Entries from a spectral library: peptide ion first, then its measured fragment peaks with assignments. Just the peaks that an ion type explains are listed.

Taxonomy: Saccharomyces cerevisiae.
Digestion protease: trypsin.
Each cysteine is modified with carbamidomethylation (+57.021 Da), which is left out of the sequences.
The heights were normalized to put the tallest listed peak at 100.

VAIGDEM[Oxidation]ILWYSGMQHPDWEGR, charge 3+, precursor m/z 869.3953
159.091 ... 12 [W immonium]
171.112 ... 24 [b2]
175.118 ... 10 [y1]
232.140 ... 30 [y2]
286.138 ... 11 [int. IGD]
300.170 ... 14 [int. LW]
302.097 ... 8 [int. GDE]
361.183 ... 7 [y3]
374.212 ... 7 [int. M[Oxidation]IL]
390.170 ... 7 [int. EM[Oxidation]I]
392.113 ... 9 [int. DEM[Oxidation]]
448.708 ... 10 [y7^2+]
449.132 ... 14 [int. GDEM[Oxidation]]
547.264 ... 51 [y4]
650.278 ... 10 [y11^2+]
650.779 ... 13 [y11^2+ iso1]
731.810 ... 19 [y12^2+]
732.317 ... 24 [b7]
759.343 ... 100 [y6]
824.844 ... 13 [y13^2+]
825.350 ... 19 [y13^2+ iso1]
881.397 ... 14 [y14^2+]
896.407 ... 33 [y7]
1024.461 ... 17 [y8]
1212.513 ... 18 [y10]
1299.549 ... 54 [y11]
1462.615 ... 47 [y12]
1648.691 ... 33 [y13]
Est. probability: 0.99